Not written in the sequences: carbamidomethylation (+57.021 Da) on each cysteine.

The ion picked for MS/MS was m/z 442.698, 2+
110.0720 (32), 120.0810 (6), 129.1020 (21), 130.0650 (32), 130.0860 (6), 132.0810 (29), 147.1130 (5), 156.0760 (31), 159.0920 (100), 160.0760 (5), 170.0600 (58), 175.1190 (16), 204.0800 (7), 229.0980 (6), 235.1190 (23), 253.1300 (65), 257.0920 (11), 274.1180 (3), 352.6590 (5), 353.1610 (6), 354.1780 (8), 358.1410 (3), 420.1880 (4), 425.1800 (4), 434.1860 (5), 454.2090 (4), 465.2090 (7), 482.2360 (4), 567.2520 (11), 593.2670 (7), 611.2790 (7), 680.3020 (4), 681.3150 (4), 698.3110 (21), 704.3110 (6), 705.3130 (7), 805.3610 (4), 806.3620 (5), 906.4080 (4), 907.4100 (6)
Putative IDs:
- WSEQTPH, secure
Modifications: none; Elemental formula: C39H53N11O13; Bond coverage: 6 of 6; Termini: one end was not made by the enzyme
Fragment ions: imm. H (110.0720), y1 (156.0760), imm. W (159.0920), y2-H2O (235.1190), y2 (253.1300), b2 (274.1180), y3 (354.1780), parent-NH3^2 (434.1860), y4-NH3 (465.2090), y4 (482.2360), y5-H2O (593.2670), y5 (611.2790), y6-H2O (680.3020), y6 (698.3110)

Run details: Cleavage enzyme: trypsin. Analysis was carried out on Q Exactive HF-X.